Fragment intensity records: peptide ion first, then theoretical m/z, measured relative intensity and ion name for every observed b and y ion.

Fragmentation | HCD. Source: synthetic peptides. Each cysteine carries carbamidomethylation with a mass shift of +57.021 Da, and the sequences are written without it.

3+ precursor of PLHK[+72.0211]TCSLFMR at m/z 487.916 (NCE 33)
[175.12,731] <y(1)>
[211.14,37] <b(2)>
[227.12,34] <y(3)^2>
[274.66,67] <b(4)^2>
[306.16,282] <y(2)>
[325.19,158] <b(5)^2>
[348.20,227] <b(3)>
[453.23,1000] <y(3)>
[457.71,39] <y(7)^2>
[548.32,174] <b(4)>
[566.31,489] <y(4)>
[649.37,105] <b(5)>
[653.34,720] <y(5)>
[682.84,182] <y(10)^2>

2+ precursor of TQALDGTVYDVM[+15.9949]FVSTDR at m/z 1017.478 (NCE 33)
[175.12,1000] <y(1)>
[230.11,838] <b(2)>
[290.15,101] <y(2)>
[301.15,860] <b(3)>
[414.23,123] <b(4)>
[478.23,359] <y(4)>
[1163.56,142] <b(11)>
[1248.56,407] <y(10)>
[1310.59,303] <b(12)>
[1347.62,259] <y(11)>
[1556.73,206] <b(14)>

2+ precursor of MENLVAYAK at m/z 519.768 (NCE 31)
[147.11,849] <y(1)>
[218.15,393] <y(2)>
[261.09,995] <b(2)>
[276.16,128] <y(5)^2>
[375.13,341] <b(3)>
[381.21,708] <y(3)>
[389.73,90] <y(7)^2>
[452.25,1000] <y(4)>
[454.25,17] <y(8)^2>
[488.22,95] <b(4)>
[551.32,542] <y(5)>
[587.29,20] <b(5)>
[658.32,26] <b(6)>
[664.40,305] <y(6)>
[778.45,956] <y(7)>
[907.49,676] <y(8)>

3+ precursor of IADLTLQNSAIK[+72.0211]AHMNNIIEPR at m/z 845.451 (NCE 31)
[175.12,1000] <y(1)>
[185.13,395] <b(2)>
[272.17,568] <y(2)>
[300.16,957] <b(3)>
[413.24,88] <b(4)>
[514.29,377] <b(5)>
[562.29,91] <y(9)^2>
[597.81,40] <y(10)^2>
[627.37,15] <b(6)>
[697.86,128] <y(11)^2>
[706.39,42] <b(13)^2>
[741.43,160] <y(6)>
[789.92,105] <y(13)^2>
[833.44,197] <y(14)^2>
[855.47,51] <y(7)>
[869.47,87] <b(8)>
[890.46,198] <y(15)^2>
[897.46,51] <b(16)^2>
[954.49,65] <b(17)^2>
[954.49,65] <y(16)^2>
[956.50,15] <b(9)>
[1011.03,83] <b(18)^2>
[1011.03,83] <y(17)^2>
[1027.54,47] <b(10)>
[1123.57,213] <y(9)>
[1194.60,314] <y(10)>
[1211.13,19] <y(21)^2>
[1394.72,190] <y(11)>
[1411.78,9] <b(13)>
[1507.80,14] <y(12)>
[1578.84,59] <y(13)>

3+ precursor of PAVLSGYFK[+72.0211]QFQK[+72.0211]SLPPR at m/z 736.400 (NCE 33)
[169.10,180] <b(2)>
[175.12,254] <y(1)>
[185.12,17] <y(3)^2>
[268.17,262] <b(3)>
[272.17,107] <y(2)>
[369.22,1000] <y(3)>
[381.25,83] <b(4)>
[468.28,42] <b(5)>
[482.31,106] <y(4)>
[525.30,46] <b(6)>
[569.34,341] <y(5)>
[688.37,127] <b(7)>
[769.46,275] <y(6)>
[835.43,118] <b(8)>
[897.52,208] <y(7)>
[1035.55,71] <b(9)>
[1044.58,246] <y(8)>
[1163.61,88] <b(10)>
[1172.64,150] <y(9)>
[1372.76,34] <y(10)>
[1438.74,35] <b(12)>

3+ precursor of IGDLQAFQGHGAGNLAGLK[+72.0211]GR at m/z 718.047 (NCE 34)
[171.11,218] <b(2)>
[175.12,539] <y(1)>
[232.14,177] <y(2)>
[286.14,1000] <b(3)>
[399.22,105] <b(4)>
[432.26,148] <y(3)>
[527.28,44] <b(5)>
[545.34,74] <y(4)>
[602.36,485] <y(5)>
[611.84,220] <y(12)^2>
[640.35,110] <y(13)^2>
[673.40,580] <y(6)>
[704.38,75] <y(14)^2>
[777.91,236] <y(15)^2>
[786.48,190] <y(7)>
[813.43,541] <y(16)^2>
[860.94,65] <b(18)^2>
[873.45,53] <b(8)>
[877.46,118] <y(17)^2>
[900.53,135] <y(8)>
[934.00,95] <y(18)^2>
[957.55,282] <y(9)>
[991.51,127] <y(19)^2>
[1020.02,323] <y(20)^2>
[1028.58,245] <y(10)>
[1085.61,784] <y(11)>
[1195.59,63] <b(12)>
[1222.67,214] <y(12)>
[1279.69,339] <y(13)>
[1407.75,112] <y(14)>
[1554.81,74] <y(15)>

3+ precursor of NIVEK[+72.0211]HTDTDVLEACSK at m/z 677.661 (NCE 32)
[147.11,194] <y(1)>
[228.13,1000] <b(2)>
[234.14,253] <y(2)>
[327.20,118] <b(3)>
[447.74,7] <b(7)^2>
[456.25,18] <b(4)>
[505.25,6] <b(8)^2>
[569.26,49] <y(10)^2>
[594.26,7] <y(5)>
[613.29,50] <b(10)^2>
[707.34,31] <y(6)>
[793.42,20] <b(6)>
[806.41,6] <y(7)>
[894.47,13] <b(7)>
[1009.49,3] <b(8)>
[1022.48,7] <y(9)>
[1110.54,8] <b(9)>
[1137.51,3] <y(10)>
[1225.57,94] <b(10)>
[1324.64,35] <b(11)>

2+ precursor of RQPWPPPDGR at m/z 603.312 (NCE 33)
[175.12,403] <y(1)>
[232.14,1000] <y(2)>
[285.17,121] <b(2)>
[319.67,32] <y(6)^2>
[333.18,28] <b(5)^2>
[430.23,17] <b(7)^2>
[516.26,19] <b(9)^2>
[541.27,38] <y(5)>
[568.30,160] <b(4)>
[638.33,135] <y(6)>
[665.35,35] <b(5)>
[859.46,43] <b(7)>
[921.46,192] <y(8)>
[974.48,683] <b(8)>
[1031.51,58] <b(9)>
[1049.52,101] <y(9)>

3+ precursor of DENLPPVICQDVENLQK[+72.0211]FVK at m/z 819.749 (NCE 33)
[147.11,317] <y(1)>
[197.13,160] <y(3)^2>
[245.08,750] <b(2)>
[246.18,163] <y(2)>
[359.12,1000] <b(3)>
[393.25,172] <y(3)>
[472.20,161] <b(4)>
[569.26,58] <b(5)>
[593.37,311] <y(4)>
[721.42,146] <y(5)>
[765.38,90] <b(7)>
[834.51,118] <y(6)>
[948.55,267] <y(7)>
[1077.59,353] <y(8)>
[1107.09,212] <y(18)^2>
[1176.66,89] <y(9)>
[1291.69,161] <y(10)>
[1419.75,85] <y(11)>

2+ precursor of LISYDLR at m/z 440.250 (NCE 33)
[175.12,438] <y(1)>
[227.18,77] <b(2)>
[288.20,1000] <y(2)>
[403.23,63] <y(3)>
[566.29,56] <y(4)>
[653.33,920] <y(5)>
[766.41,180] <y(6)>